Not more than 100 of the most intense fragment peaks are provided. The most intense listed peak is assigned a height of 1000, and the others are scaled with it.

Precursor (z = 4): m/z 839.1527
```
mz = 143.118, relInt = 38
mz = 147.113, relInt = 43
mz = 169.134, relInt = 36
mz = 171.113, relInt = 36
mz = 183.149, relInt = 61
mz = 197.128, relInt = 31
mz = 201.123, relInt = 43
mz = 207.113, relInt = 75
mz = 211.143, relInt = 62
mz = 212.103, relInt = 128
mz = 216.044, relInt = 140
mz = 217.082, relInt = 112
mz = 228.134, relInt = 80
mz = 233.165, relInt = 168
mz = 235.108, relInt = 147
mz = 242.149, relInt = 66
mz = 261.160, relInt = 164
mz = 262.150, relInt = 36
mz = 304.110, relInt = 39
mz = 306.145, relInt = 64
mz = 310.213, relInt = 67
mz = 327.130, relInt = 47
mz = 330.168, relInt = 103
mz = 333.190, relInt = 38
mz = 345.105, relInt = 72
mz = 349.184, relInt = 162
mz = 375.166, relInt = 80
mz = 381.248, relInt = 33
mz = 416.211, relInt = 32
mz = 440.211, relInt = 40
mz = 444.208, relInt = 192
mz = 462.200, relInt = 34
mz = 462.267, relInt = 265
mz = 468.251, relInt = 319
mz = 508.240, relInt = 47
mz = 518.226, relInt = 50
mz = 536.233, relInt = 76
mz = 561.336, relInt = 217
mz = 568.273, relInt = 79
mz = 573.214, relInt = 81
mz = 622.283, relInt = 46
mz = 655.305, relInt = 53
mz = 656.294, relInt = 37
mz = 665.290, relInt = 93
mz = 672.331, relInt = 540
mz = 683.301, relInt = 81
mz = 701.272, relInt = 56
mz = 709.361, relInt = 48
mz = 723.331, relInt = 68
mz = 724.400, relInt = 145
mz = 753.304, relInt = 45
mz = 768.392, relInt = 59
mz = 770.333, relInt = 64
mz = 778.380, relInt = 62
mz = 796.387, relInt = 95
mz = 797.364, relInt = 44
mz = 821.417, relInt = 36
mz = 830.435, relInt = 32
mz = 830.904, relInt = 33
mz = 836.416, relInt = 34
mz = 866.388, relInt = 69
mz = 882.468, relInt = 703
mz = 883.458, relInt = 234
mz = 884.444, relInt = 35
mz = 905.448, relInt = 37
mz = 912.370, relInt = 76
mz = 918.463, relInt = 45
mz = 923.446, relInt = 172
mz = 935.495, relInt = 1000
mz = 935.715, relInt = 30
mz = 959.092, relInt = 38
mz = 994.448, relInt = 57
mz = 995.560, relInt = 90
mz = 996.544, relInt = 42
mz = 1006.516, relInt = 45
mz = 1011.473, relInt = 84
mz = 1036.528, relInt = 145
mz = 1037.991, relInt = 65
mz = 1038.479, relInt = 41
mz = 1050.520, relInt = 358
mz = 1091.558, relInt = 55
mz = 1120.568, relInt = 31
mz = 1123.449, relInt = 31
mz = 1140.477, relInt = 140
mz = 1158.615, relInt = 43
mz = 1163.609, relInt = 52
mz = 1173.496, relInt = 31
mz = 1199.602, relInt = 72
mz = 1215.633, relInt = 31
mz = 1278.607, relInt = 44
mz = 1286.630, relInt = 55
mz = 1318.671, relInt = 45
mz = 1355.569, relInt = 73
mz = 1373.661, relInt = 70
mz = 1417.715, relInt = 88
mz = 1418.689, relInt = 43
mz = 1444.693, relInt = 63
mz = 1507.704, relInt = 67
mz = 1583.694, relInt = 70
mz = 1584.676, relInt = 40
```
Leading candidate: KPTDEHKTDLNPDNLQGGDDLDPNYVLSSR (prob. 90%)
PTMs: none | Monoisotopic mass: 3352.5808 Da | Precursor error: +0.3 ppm | Bond coverage: 11 of 29 | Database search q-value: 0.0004 | Protein: Creatine kinase B-type (CKB, Q5EA61) | Species: Bos taurus | Termini: one end was not made by the enzyme
Explained peaks: 262.150 y2; 327.130 NPD internal; 330.168 TDL internal; 345.105 GGDD internal; 349.184 y3; 375.166 PNY internal; 440.211 DLNP internal; 444.208 TDLN internal; 462.267 y4; 468.251 y8(2+); 561.336 y5; 568.273 PDNLQ internal; 724.400 y6; 821.417 y7-NH3; 918.463 y8-NH3; 935.495 y8; 1037.991 y19(2+); 1038.479 b19(2+); 1050.520 y9; 1163.609 y10; 1507.704 y14

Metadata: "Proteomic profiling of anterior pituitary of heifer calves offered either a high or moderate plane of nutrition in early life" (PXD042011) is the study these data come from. The sample was sourced from Bos taurus. Sample conditions: material: anterior pituitary; time: 21 weeks of age. Peptides were generated by digestion with trypsin. Fragmentation was carried out by HCD, with Q Exactive HF as the instrument.